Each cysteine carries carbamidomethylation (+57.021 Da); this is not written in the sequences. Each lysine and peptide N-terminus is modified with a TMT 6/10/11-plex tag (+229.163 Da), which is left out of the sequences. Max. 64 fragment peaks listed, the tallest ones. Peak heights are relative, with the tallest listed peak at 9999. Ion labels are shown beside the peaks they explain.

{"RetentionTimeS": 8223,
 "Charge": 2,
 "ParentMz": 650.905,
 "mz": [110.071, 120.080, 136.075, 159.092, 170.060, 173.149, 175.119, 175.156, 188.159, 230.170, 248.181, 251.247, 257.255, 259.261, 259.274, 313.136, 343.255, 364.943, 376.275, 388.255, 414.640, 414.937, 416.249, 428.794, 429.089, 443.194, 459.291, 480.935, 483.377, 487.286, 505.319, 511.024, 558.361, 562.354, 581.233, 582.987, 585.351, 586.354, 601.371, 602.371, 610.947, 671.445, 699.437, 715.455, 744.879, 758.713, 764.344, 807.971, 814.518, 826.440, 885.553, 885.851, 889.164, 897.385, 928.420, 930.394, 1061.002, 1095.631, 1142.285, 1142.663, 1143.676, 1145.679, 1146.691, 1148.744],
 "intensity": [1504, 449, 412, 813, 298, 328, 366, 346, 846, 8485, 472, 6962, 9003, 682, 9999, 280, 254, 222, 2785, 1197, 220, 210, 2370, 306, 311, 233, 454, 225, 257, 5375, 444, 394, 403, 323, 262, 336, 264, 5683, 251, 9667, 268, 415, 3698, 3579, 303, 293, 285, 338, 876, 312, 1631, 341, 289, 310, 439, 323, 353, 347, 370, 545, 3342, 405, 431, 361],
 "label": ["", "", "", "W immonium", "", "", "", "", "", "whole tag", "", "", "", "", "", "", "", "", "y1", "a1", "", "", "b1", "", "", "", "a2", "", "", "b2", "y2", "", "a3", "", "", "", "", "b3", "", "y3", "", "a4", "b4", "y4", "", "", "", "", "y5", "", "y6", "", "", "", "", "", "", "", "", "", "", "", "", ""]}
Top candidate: WAVLPEK
Chance of being right: 99%
Molecular formula: C57[13C]8H103N11[15N]2O14
Calculated monoisotopic mass: 1299.7957 Da

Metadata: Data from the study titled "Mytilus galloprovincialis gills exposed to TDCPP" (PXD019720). In terms of species, the sample is from Mytilus galloprovincialis. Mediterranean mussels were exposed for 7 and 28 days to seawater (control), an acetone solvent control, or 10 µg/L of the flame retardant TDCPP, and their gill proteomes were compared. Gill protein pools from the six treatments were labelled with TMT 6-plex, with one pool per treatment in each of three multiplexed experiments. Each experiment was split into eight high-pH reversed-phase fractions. Experimental condition: run type: fraction series; material: gills; mixed conditions: control, solvent control (acetone) and TDCPP 10 µg/L at 7 and 28 days; extract: high pH reversed-phase peptide fraction; fraction: fraction 7. Proteolytic enzyme: trypsin. Mass spectrometer: LTQ Orbitrap Elite.